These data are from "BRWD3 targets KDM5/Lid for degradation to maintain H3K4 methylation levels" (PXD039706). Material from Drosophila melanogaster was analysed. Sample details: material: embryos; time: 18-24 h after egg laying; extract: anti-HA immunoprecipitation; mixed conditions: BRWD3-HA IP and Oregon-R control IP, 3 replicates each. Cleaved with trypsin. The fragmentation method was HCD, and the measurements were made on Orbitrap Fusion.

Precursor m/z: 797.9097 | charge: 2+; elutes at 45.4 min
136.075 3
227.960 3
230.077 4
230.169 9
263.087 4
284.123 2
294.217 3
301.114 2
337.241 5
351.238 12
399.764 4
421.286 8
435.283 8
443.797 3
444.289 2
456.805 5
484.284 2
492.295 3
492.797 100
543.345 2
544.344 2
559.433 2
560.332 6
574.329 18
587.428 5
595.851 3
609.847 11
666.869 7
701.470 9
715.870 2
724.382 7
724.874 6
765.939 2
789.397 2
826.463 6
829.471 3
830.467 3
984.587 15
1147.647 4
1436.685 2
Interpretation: (+229.16)-K(+229.16)NPADYANDE [99%]
Modifications: a TMT 6/10/11-plex tag on the N-terminus and a TMT 6/10/11-plex tag on K1 | Chemical formula: C63[13C]8H109N15[15N]2O24 | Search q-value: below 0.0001
Ion assignments:
b5++: 492.797
b6++: 574.329
b5: 984.587
b7++: 609.847
whole tag: 230.169
b2: 701.470
b8++: 666.869
b9++: 724.382
b1: 587.428
internal-ND: 230.077
y2: 263.087
b6: 1147.647
Imm-Y: 136.075
b9-NH3++: 715.870
prec-NH3++: 789.397
a1: 559.433
b5-NH3++: 484.284
internal-PAD: 284.123
internal-AND: 301.114